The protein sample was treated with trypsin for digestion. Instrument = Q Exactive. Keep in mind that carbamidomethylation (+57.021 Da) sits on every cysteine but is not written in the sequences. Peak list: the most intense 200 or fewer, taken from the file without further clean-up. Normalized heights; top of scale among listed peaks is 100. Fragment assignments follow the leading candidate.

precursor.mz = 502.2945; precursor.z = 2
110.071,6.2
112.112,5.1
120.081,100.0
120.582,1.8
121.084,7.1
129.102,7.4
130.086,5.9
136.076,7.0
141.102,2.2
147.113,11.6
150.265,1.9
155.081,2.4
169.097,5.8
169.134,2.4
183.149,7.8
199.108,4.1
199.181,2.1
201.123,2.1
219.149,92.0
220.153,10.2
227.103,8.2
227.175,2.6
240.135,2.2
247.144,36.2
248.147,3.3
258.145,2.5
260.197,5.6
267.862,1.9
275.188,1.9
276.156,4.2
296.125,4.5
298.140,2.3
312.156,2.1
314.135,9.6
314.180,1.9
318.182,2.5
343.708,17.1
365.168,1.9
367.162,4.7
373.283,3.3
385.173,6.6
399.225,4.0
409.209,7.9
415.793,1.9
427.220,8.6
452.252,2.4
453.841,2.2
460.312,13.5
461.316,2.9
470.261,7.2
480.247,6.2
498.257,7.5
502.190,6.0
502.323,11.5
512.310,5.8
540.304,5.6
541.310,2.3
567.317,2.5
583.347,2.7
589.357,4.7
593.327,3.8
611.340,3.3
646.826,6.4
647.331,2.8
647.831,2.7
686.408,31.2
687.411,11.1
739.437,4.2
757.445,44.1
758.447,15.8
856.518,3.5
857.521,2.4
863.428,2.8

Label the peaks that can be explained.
{"147.11": "y1 +K", "260.20": "y2 +L", "373.28": "y3 +L", "460.31": "y4 +S", "589.36": "y5 +E", "686.41": "y6 +P", "343.71": "y6++", "757.45": "y7 +A", "856.52": "y8 +V", "247.14": "b2 +FV", "318.18": "b3 +A", "129.10": "y1-H2O", "130.09": "y1-NH3", "739.44": "y7-H2O", "219.15": "a2", "141.10": "internal-AP-CO", "169.10": "internal-AP", "199.11": "internal-PE-CO", "199.18": "internal-LL-CO", "201.12": "internal-SL", "227.10": "internal-PE", "227.18": "internal-LL", "296.13": "internal-PES-H2O", "298.14": "internal-APE", "314.14": "internal-PES", "385.17": "internal-APES", "427.22": "internal-PESL", "540.30": "internal-PESLL", "120.08": "immonium F", "121.08": "immonium F iso1", "220.15": "a2 iso1", "248.15": "b2 iso1", "461.32": "y4 iso1", "541.31": "internal-PESLL iso1", "687.41": "y6 iso1", "758.45": "y7 iso1", "857.52": "y8 iso1"}

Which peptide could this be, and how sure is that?
1. FVAPESLLK, probability 99%

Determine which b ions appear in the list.
b2 and b3.

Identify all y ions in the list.
y1, y2, y3, y4, y5, y6, y7 and y8.

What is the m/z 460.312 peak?
m/z 460.312: y4, the last 4 residues (SLLK), charge 1+.